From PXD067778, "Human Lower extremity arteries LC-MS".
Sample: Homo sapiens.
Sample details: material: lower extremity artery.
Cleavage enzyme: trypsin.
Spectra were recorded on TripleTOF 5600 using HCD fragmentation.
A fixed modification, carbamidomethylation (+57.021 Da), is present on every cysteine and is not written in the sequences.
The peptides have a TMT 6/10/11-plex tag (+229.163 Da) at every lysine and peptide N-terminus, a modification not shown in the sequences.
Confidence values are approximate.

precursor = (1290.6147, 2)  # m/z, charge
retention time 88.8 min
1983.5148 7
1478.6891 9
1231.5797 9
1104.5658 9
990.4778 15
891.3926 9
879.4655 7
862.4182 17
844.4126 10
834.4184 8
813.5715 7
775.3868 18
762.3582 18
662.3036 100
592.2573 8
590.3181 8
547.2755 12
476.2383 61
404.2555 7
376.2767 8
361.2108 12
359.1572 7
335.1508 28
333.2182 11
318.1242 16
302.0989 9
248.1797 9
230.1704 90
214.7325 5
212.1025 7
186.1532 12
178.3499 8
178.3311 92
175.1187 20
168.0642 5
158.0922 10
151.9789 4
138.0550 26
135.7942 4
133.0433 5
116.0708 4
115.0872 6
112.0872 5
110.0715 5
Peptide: MDADLSQLQTEVEEAVQECR, confident
PTMs: only the fixed ones
Formula: C102[13C]4H175N28[15N]O41S2
Calculated mass: 2579.2046 Da
Error: +4.0 ppm
Share of listed intensity explained: 65%
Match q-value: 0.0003
Precursor neutral mass: 2579.215 Da
Order not shown by the fragments: L8-E13, A15-V16, Q17-E18
What each peak is:
- y1, 175.1187
- y2, 335.1508
- y4, 592.2573
- y6, 762.3582
- y7, 891.3926
- b1, 361.2108
- b2, 476.2383
- b3, 547.2755
- b4, 662.3036
- b5, 775.3868
- b6, 862.4182
- b7, 990.4778
- y1-NH3, 158.0922
- y2-NH3, 318.1242
- b6-H2O, 844.4126
- a1, 333.2182
- a6, 834.4184
- int DAD, 302.0989
- int QTE, 359.1572
- R-NH3 immonium, 112.0872
- C(cam) immonium, 133.0433
- whole tag, 230.1704